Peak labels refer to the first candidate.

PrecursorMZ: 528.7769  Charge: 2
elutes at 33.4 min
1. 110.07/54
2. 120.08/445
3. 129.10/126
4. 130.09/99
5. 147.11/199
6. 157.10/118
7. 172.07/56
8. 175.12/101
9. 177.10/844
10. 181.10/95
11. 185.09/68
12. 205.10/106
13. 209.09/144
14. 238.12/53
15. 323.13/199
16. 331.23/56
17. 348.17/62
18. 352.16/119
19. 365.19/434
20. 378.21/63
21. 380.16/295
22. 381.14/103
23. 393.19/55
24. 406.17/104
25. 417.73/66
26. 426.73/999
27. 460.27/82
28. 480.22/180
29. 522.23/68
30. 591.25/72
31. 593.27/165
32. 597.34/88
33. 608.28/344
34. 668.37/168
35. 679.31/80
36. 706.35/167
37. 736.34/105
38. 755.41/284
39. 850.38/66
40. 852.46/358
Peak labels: y1+ 147.11, y3+ 331.23, y4+ 460.27, y5+ 597.34, y6+ 668.37, y7+ 755.41, y7++ 378.21, y8+ 852.46, y8++ 426.73, b2+ 205.10, y1-H2O+ 129.10, y1-NH3+ 130.09, y8-H2O++ 417.73, a2+ 177.10, internal PS-CO 157.10, internal PS 185.09, internal PSAH 393.19, internal PSAHE 522.23, internal PSAHEA 593.27, imm H 110.07, imm F 120.08
Candidate peptides: {"GFPSAHEALK": 0.99}
Molecular formula: C48H73N13O14; Mass error: -0.7 ppm; Matched intensity: 62%; Bond coverage: 7 of 9; From protein: Proline and serine-rich protein 2 (PROSER2, Q86WR7); Species: Homo sapiens; Order not fixed by the main ion series: G1-F2, A8-L9

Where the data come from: Species: Homo sapiens. Fragment ions were generated by HCD.